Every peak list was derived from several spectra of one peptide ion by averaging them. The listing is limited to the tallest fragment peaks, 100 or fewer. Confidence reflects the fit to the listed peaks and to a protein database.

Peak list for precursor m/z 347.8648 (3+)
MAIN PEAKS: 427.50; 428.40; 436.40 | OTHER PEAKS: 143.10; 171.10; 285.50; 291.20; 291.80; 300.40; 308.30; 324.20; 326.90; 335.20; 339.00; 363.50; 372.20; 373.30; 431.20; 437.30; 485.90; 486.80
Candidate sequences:
1. AVQQNKPTR [0.99]
Modifications: none
Elemental formula: C43H76N16O14
Monoisotopic mass: 1040.5727 Da
Explained intensity: 79%
Bonds covered: 4 of 8
Organism: Escherichia coli
Order taken from the database: Q4-K6, P7-R9
Assigned peaks: 143.10: a2, 171.10: b2, 335.20: b6++, 372.20: y6++, 373.30: y3, 427.50: b4 or y7-H2O++, 436.40: y7++, 485.90: y8++

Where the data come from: The sample is from Escherichia coli. How were the ions fragmented? By CID. Fragments were measured at unit resolution, so match them within 0.5 m/z.